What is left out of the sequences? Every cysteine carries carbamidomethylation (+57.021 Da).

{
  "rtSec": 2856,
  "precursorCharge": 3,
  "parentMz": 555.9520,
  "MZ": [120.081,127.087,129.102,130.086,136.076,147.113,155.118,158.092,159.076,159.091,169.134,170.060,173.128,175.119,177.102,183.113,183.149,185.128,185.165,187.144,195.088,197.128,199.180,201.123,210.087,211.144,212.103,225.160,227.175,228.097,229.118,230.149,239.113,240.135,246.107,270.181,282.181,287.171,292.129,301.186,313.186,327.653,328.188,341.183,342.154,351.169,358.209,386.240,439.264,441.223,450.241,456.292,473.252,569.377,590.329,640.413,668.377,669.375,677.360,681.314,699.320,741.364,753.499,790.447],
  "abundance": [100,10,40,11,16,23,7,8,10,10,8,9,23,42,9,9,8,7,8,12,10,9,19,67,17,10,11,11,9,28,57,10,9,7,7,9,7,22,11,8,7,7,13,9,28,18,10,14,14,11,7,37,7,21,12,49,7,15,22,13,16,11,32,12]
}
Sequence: FGHVGNSILSGFVGM(+15.99)K
Confidence: high
PTMs: oxidation on M15
Formula: C75H116N20O21S
Calculated mass: 1664.8345 Da
Intensity explained: 35%
Bond coverage: 7 of 15
Neutral mass: 1664.834 Da
Order taken from the database: F1-H3, G5-S7, S10-F12, G14-M15
Ion assignments:
m/z 120.08: imm. F
m/z 129.10: y1-H2O
m/z 342.15: b3
m/z 147.11: y1
m/z 677.36: y7-CH4SO
m/z 287.17: y3-CH4SO
m/z 351.17: y3
m/z 699.32: b7
m/z 386.24: y4-CH4SO
m/z 681.31: b7-H2O
m/z 590.33: y6-CH4SO
m/z 790.45: y8-CH4SO
m/z 130.09: y1-NH3
m/z 741.36: y7
m/z 292.13: int. SGF
m/z 441.22: b4
m/z 230.15: y2-CH4SO
m/z 177.10: a2
m/z 450.24: y4

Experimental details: For digestion, trypsin was used. Fragmented by HCD.